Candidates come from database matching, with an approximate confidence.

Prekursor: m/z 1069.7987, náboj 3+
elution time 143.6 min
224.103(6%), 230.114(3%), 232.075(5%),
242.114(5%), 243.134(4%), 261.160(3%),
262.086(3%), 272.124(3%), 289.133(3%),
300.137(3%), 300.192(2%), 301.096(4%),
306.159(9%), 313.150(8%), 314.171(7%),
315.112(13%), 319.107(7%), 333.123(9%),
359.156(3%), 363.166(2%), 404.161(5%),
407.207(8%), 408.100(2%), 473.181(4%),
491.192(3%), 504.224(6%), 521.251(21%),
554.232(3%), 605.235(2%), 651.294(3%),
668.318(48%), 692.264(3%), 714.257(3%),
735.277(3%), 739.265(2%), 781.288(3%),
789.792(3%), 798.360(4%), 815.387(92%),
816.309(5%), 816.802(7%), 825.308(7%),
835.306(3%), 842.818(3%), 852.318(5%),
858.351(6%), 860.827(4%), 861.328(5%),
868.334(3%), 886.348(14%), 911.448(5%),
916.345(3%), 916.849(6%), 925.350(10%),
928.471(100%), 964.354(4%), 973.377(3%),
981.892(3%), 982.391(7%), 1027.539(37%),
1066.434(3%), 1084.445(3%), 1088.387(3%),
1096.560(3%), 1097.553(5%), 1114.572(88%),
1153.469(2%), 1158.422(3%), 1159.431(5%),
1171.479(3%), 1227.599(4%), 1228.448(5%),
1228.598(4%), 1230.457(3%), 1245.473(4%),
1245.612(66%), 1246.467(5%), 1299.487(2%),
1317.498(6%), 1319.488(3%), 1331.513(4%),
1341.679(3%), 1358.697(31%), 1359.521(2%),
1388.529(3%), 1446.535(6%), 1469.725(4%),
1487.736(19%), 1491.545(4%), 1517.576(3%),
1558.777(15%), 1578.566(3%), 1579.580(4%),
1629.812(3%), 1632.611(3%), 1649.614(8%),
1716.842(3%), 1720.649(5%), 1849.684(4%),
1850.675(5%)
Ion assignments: [(306.159, "y2 +MR"), (407.207, "y3 +T"), (521.251, "y4 +N"), (668.318, "y5 +F"), (815.387, "y6 +F"), (928.471, "y7 +L"), (1027.539, "y8 +V"), (1114.572, "y9 +S"), (1245.612, "y10 +M"), (1358.697, "y11 +L"), (1487.736, "y12 +E"), (1558.777, "y13 +A"), (1629.812, "y14 +A"), (1716.842, "y15 +S"), (333.123, "b3 +ATC[Carbamidomethyl]"), (404.161, "b4 +A"), (491.192, "b5 +S"), (605.235, "b6 +N"), (692.264, "b7 +S"), (886.348, "b9 +GH"), (1084.445, "b11 +PT"), (1171.479, "b12 +S"), (1331.513, "b13 +C[Carbamidomethyl]"), (1491.545, "b14 +C[Carbamidomethyl]"), (1578.566, "b15 +S"), (789.792, "b15(2+)"), (1649.614, "b16 +A"), (825.308, "b16(2+)"), (1720.649, "b17 +A"), (860.827, "b17(2+)"), (1849.684, "b18 +E"), (925.350, "b18(2+)"), (981.892, "b19(2+) +L"), (289.133, "y2-NH3"), (504.224, "y4-NH3"), (651.294, "y5-NH3"), (798.360, "y6-NH3"), (911.448, "y7-NH3"), (1096.560, "y9-H2O"), (1097.553, "y9-NH3"), (1227.599, "y10-H2O"), (1341.679, "y11-NH3"), (1469.725, "y12-H2O"), (315.112, "b3-H2O"), (473.181, "b5-H2O"), (868.334, "b9-H2O"), (1066.434, "b11-H2O"), (1153.469, "b12-H2O"), (816.309, "b16-H2O(2+)"), (816.802, "b16-NH3(2+)"), (852.318, "b17-NH3(2+)"), (916.345, "b18-H2O(2+)"), (973.377, "b19-NH3(2+)"), (858.351, "a9"), (230.114, "SAA internal"), (232.075, "C[Carbamidomethyl]A internal"), (243.134, "EL internal"), (261.160, "LF internal"), (262.086, "TC[Carbamidomethyl] internal"), (272.124, "AAE internal"), (300.192, "SVL internal"), (301.096, "C[Carbamidomethyl]AS-H2O internal"), (314.171, "AEL internal"), (319.107, "C[Carbamidomethyl]AS internal"), (359.156, "SAAE internal"), (363.166, "FNT internal"), (408.100, "SC[Carbamidomethyl]C[Carbamidomethyl] internal"), (861.328, "b17(2+) iso1"), (916.849, "b18-H2O(2+) iso1"), (982.391, "b19(2+) iso1"), (1228.598, "y10-H2O iso1"), (1579.580, "b15 iso1"), (1850.675, "b18 iso1")]
Plausible peptides:
1. ATC[Carbamidomethyl]ASNSGHPTSC[Carbamidomethyl]C[Carbamidomethyl]SAAELMSVLFFNTMR [99%]
Mods: carbamidomethylation on C3, carbamidomethylation on C13 and carbamidomethylation on C14
Chemical formula: C131H207N39O45S5
Calculated mass: 3206.3712 Da
Mass error: +1.0 ppm
Explained intensity: 89%
Species: Dicentrarchus labrax
Precursor neutral mass: 3206.374 Da
Stretches of unproven order: A1-C3, G8-H9, P10-T11, M28-R29

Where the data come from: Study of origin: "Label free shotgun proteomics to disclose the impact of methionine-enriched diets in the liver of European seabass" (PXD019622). Organism of origin: Dicentrarchus labrax. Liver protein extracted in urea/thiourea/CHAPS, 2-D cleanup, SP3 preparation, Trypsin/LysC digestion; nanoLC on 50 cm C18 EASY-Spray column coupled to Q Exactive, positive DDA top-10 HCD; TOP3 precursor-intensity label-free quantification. Proteins were subjected to digestion with trypsin. Instrument: Q Exactive.